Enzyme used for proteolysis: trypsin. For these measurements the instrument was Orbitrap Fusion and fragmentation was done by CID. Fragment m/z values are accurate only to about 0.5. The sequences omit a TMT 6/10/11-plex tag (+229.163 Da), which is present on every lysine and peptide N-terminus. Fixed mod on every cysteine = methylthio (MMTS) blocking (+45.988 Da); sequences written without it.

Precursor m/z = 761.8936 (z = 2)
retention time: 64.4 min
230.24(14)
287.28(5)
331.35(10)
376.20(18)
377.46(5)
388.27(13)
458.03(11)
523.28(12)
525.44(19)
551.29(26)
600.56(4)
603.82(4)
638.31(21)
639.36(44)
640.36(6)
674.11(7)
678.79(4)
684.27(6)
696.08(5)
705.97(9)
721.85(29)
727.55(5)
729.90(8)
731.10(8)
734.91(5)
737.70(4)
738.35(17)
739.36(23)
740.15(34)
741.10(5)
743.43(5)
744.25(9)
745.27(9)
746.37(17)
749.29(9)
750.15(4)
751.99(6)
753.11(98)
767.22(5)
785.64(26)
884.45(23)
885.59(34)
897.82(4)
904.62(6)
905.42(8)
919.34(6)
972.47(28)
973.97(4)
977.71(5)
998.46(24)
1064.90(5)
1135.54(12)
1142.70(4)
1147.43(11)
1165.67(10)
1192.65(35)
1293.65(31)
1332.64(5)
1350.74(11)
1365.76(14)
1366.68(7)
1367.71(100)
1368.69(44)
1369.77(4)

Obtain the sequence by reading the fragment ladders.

Given a precursor m/z of 761.8936 and a charge of 2+, the neutral mass equals 1521.773 Da.

y ions in order from the C-terminus, measured from water plus a proton (19.018):
y1 376.20: +357.18 = K(+229.16)
y2 525.44: +149.24 = C(+45.99)
y3 639.36: +113.92 = N
y4 738.35: +98.99 = V
y5 885.59: +147.24 = F
y6 972.47: +86.88 = S
y7 1135.54: +163.07 = Y
y8 1192.65: +57.11 = G
Remaining mass between the last y ion and MH+: 330.13 = T with the terminal +229.16

The b-ion series, read from the N-terminus, with a start of 1.007 (one proton):
b1 331.35: +330.34 = T with the terminal +229.16
b2 388.27: +56.92 = G
b3 551.29: +163.02 = Y
b4 638.31: +87.02 = S
b6 884.45: +246.14 = a mass that would fit C(+45.99) + P, or D + M, or F + V, or M(+15.99) + V
b7 998.46: +114.01 = N
b8 1147.43: +148.97 = C(+45.99)
Remaining mass between the last b ion and MH+ - H2O: 357.34 = K(+229.16)

Match: TGYSFVNCK, calculated mass 1521.773 Da.

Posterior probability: 0.99
Annotation: 331.35 = b1; 376.20 = y1; 388.27 = b2; 523.28 = a3; 525.44 = y2; 551.29 = b3; 638.31 = b4; 639.36 = y3; 640.36 = y3 isotope; 738.35 = y4; 753.11 = precursor-H2O^2; 884.45 = b6; 885.59 = y5; 972.47 = y6; 998.46 = b7; 1135.54 = y7; 1147.43 = b8; 1192.65 = y8